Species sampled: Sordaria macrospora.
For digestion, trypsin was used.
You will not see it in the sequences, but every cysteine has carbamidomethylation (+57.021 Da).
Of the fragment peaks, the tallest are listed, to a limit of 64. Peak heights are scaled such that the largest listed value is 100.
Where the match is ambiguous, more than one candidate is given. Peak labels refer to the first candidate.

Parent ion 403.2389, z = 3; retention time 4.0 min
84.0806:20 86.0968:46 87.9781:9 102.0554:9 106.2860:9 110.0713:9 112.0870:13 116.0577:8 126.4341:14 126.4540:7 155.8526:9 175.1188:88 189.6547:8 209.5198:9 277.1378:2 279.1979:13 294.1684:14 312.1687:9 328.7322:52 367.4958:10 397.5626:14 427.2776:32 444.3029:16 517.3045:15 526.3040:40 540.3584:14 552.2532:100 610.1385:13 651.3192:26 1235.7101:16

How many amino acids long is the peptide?
It has 9 residues.

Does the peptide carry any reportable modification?
None.

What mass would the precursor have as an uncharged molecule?
1206.695 Da, found by subtracting 1.00728 from the m/z and multiplying the difference by 3.

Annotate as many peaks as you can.
* 175.1188 = y1+ +R
* 444.3029 = y3+ +LR
* 279.1979 = y4++ +I
* 328.7322 = y5++ +V
* 526.3040 = y8++ +HEE
* 294.1684 = b2+ +RH
* 552.2532 = b4+ +EE
* 651.3192 = b5+ +V
* 517.3045 = b8++ +ILR
* 427.2776 = y3-NH3+
* 540.3584 = y4-NH3+
* 277.1378 = b2-NH3+
* 397.5626 = precursor-NH3+++
* 86.0968 = imm. L/I
* 102.0554 = imm. E
* 110.0713 = imm. H
* 112.0870 = imm. R-NH3

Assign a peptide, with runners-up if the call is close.
1. RHEEVILRR, 99%

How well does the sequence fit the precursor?
Theoretical m/z 403.2388; mass error +0.3 ppm.

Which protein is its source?
RNA helicase (SMACR_04342, A0A8S9A3V3), residues 1917 to 1925.

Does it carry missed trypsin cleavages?
2; cleavage was missed after R1 and R8.

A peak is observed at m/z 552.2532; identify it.
Peak m/z 552.2532 -> b4+: the first 4 residues (RHEE), charge 1+.